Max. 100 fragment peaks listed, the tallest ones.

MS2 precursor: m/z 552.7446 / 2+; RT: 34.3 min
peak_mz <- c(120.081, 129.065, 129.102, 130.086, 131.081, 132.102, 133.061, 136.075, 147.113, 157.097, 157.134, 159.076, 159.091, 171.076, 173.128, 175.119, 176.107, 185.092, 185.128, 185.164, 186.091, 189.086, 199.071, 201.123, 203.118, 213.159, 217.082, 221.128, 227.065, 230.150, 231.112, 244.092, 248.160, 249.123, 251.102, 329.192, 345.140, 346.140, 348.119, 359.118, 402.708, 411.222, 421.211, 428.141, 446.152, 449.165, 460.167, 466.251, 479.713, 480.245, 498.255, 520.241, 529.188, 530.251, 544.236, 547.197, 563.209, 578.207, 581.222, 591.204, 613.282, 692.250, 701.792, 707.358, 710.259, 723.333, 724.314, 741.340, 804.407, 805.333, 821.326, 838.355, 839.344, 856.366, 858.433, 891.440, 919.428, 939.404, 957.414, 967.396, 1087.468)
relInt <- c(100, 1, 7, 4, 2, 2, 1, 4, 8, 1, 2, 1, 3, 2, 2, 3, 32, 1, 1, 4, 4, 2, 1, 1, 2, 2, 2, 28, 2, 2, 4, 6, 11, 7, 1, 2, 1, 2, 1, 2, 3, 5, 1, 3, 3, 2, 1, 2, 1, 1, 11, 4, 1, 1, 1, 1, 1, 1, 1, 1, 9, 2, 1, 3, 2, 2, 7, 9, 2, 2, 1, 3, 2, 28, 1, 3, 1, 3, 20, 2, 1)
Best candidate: FTDQDSYTK
Conf.: 99%
PTMs: none | Mass error: -2.2 ppm | Share of listed intensity explained: 72% | Backbone bonds with an ion: 8 of 8 | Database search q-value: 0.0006 | Source protein: Myb-like domain-containing protein (AXG93_3102s1010, A0A176WA73) | Protein's organism: Marchantia polymorpha | Order not fixed by the main ion series: none
Peak identities: 120.081 Imm-F, 129.102 y1-18, 130.086 y1-17, 136.075 Imm-Y, 147.113 y1, 189.086 int TD-28, 199.071 int TD-18, 217.082 int TD, 221.128 a2, 230.150 y2-18, 231.112 b2-18, 244.092 int DQ, 248.160 y2, 249.123 b2, 251.102 int SY, 345.140 int TDQ, 346.140 b3-18, 359.118 int DQD, 411.222 y3, 446.152 int DQDS, 460.167 int TDQD, 480.245 y4-18, 498.255 y4, 544.236 p-17^2+, 613.282 y5, 723.333 y6-18, 724.314 y6-17, 741.340 y6, 838.355 y7-18, 839.344 y7-17, 856.366 y7, 939.404 y8-18, 957.414 y8

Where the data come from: Taxonomy: Marchantia polymorpha. Enzyme: trypsin. Fragmentation by HCD; spectra measured on Orbitrap Exploris 480.